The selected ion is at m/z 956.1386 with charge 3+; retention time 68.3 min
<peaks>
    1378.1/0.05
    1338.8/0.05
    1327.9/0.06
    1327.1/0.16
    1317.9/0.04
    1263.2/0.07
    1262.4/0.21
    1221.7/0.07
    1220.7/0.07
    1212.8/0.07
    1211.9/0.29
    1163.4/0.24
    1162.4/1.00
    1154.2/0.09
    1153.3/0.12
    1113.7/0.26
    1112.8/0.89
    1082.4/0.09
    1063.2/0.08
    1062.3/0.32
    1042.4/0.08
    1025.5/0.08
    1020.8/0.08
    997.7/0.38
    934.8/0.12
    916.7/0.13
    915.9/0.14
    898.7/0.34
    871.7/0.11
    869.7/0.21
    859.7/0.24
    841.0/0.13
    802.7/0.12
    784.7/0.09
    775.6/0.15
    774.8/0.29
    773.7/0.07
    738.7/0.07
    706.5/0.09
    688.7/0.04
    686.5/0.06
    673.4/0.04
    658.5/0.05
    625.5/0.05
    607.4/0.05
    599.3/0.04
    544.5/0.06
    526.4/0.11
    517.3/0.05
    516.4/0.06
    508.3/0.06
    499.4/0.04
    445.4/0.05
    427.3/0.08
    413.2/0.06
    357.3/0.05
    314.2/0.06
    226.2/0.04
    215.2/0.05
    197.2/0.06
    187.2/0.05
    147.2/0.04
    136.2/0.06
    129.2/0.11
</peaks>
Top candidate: LTETVVTEYLNSGNANEAVNGVREMR
How sure: 0.90
Formula: C119H196N36O44S
Monoisotopic mass: 2865.3927 Da
Matched intensity: 52%
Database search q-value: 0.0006
Organism: Homo sapiens
Order not fixed by the main ion series: L1-T2, S12-R26
Peak assignments: Y immonium 136.2, a2 187.2, b2-H2O 197.2, b2 215.2, b4-H2O 427.3, b4 445.4, b5-H2O 526.4, b5 544.5, b6-H2O 625.5, y15(2+) 802.7, y16(2+) 859.7, y17(2+) 915.9, y18(2+) 997.7, y19(2+) 1062.3, y20(2+) 1112.8, y21-H2O(2+) 1153.3, y21(2+) 1162.4, y22(2+) 1211.9, y23(2+) 1262.4, y24(2+) 1327.1

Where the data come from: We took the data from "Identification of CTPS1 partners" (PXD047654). This sample is of Homo sapiens origin. The peptides come from proteins digested with trypsin. Instrument = Orbitrap Fusion; fragmentation = HCD. MS2 resolution: low (0.5 m/z tolerance).